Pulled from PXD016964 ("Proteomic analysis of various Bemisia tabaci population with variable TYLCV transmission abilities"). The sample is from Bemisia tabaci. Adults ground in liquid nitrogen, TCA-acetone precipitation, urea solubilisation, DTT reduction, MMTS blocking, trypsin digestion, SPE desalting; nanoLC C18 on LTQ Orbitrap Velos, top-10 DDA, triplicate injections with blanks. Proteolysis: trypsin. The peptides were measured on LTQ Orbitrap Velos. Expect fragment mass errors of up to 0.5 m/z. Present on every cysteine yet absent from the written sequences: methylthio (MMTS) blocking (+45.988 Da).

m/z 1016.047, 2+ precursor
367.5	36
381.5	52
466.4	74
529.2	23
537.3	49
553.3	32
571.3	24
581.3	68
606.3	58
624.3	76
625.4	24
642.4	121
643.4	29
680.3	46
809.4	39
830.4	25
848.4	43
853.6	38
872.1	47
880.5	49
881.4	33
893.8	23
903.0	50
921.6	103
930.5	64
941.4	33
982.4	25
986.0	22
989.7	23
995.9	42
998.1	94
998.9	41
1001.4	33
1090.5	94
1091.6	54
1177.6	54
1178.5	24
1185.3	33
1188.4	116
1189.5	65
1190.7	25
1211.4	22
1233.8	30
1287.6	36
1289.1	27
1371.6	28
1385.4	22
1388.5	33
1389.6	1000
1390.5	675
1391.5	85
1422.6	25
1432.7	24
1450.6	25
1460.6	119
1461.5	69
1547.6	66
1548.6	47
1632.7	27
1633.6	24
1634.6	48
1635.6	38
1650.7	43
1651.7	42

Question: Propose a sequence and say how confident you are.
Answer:
1. ILVASSAPDSPIAEVSISFK, 0.90

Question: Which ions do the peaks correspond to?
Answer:
y_5	581.3
y_6	680.3
y_7	809.4
y_8	880.5
y_10	1090.5
y_11	1177.6
y_13	1389.6
y_14	1460.6
y_15	1547.6
y_16	1634.6
y_17++	853.6
y_18++	903.0
b_6	571.3
b_7	642.4
b_10	941.4
b_15	1450.6
b_17	1650.7
y_13-H2O	1371.6
b_5-H2O	466.4
b_6-H2O	553.3
b_7-H2O	624.3
b_15-H2O	1432.7
b_17-H2O	1632.7
b_7-H2O isotope	625.4
b_7 isotope	643.4
y_8 isotope	881.4
y_10 isotope	1091.6
y_11 isotope	1178.5
y_13 isotope	1390.5
y_14 isotope	1461.5
y_15 isotope	1548.6
b_17-H2O isotope	1633.6
y_16 isotope	1635.6
b_17 isotope	1651.7

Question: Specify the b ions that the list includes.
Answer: b6, b7, b10, b15 and b17.

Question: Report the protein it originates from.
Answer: Uncharacterized protein (BEMITA_LOCUS8091, A0A9P0AEW0), residues 43 to 62.

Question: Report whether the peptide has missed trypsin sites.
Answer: Zero missed sites.